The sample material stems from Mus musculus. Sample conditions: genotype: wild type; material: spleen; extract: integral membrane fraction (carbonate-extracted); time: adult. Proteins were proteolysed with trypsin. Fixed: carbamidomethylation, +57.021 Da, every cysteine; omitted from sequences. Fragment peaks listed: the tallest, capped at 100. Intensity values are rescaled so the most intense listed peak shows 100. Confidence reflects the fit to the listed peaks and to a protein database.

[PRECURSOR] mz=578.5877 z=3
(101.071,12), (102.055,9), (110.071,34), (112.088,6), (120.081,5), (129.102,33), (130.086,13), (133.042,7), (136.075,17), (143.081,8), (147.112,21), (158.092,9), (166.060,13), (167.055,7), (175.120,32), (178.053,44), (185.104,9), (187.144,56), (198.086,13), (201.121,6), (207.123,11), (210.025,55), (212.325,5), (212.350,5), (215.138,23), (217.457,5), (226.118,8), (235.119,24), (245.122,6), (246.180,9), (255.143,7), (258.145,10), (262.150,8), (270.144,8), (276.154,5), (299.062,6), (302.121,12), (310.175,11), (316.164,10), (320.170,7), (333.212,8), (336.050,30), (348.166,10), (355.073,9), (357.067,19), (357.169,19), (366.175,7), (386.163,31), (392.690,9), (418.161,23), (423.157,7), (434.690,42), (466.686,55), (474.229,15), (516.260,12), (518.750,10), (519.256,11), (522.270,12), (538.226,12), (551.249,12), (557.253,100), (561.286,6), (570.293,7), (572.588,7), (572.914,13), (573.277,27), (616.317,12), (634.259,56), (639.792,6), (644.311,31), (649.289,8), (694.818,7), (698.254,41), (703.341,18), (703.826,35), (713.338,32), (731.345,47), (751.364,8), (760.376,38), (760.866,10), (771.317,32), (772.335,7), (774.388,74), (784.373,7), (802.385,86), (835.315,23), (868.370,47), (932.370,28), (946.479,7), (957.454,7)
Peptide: (+27.99)-RYPAGASAPHCEM(+15.99)SR
Match probability: 65%
Close rivals: -
Identified fragments:
557.253,precursor-CH4SO+++
802.385,b8
774.388,a8
634.259,y5-CH4SO
466.686,y7++
868.370,y7-CH4SO
731.345,b7
434.690,y7-CH4SO++
698.254,y5
110.071,immonium H
713.338,b7-H2O
771.317,b14-H2O++
175.120,y1
644.311,b6
386.163,y6-CH4SO++
932.370,y7
573.277,b5
835.315,y6
418.161,y6++
357.169,b7-H2O++
136.075,immonium Y
474.229,y4-CH4SO
572.914,precursor-NH3+++
516.260,b4
538.226,y4
616.317,a6
519.256,b10++ isotope
518.750,b10++
348.166,b2
158.092,y1-NH3
102.055,immonium E
185.104,b1
392.690,b8-H2O++
226.118,int. PAG
262.150,y2
320.170,a2
366.175,b7++
784.373,b8-H2O
572.588,precursor-H2O+++
133.042,immonium C(cam)
112.088,immonium R-NH3
245.122,y2-NH3